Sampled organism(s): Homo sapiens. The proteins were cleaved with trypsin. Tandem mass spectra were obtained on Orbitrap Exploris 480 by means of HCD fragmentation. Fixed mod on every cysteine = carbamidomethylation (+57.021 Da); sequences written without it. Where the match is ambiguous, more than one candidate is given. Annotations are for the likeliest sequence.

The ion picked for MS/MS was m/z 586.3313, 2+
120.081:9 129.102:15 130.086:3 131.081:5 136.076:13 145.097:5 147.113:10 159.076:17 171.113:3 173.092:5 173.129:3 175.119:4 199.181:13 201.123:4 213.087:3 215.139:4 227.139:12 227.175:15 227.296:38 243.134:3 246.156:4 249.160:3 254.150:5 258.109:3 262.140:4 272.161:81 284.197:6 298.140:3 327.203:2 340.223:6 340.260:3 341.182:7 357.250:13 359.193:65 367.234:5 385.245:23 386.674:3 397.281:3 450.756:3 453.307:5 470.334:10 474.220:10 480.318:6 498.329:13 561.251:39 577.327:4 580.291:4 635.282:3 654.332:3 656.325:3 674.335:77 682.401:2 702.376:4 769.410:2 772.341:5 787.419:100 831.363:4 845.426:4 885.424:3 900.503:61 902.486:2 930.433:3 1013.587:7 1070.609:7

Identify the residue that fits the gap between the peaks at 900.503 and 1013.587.
The peaks are 113.084 apart, matching leucine or isoleucine (L/I) with residue mass 113.084.

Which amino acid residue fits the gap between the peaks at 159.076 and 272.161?
Peak-to-peak difference 113.085; matches leucine or isoleucine (L/I), residue mass 113.084.

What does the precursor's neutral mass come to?
1170.648 Da = 2 × (m/z − 1.00728).

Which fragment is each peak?
y1	147.113
y2	262.140
y3	359.193
y4	474.220
y5	561.251
y6	674.335
y7	787.419
y8	900.503
y8++	450.756
y9	1013.587
y10	1070.609
b2	159.076
b3	272.161
b4	385.245
b5	498.329
y1-H2O	129.102
y1-NH3	130.086
y3-H2O	341.182
y6-H2O	656.325
y7-H2O	769.410
b3-H2O	254.150
b4-H2O	367.234
b5-H2O	480.318
a2	131.081
a4	357.250
a5	470.334
prec-H2O++	577.327
int. GL	171.113
int. LS-CO	173.129
int. LL-CO	199.181
int. LS	201.123
int. DP	213.087
int. LL	227.175
int. GLL	284.197
int. LLL	340.260
int. GLLL	397.281

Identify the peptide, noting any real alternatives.
TGLLLLSDPDK, probability 99%

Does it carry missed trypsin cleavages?
Missed cleavages: none.

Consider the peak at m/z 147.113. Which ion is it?
The peak at m/z 147.113 is assigned to y1, which represents the last residue (K), charge 1+.

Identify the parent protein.
Inter-alpha-trypsin inhibitor heavy chain H4 (ITIH4, Q14624), residues 832 to 842.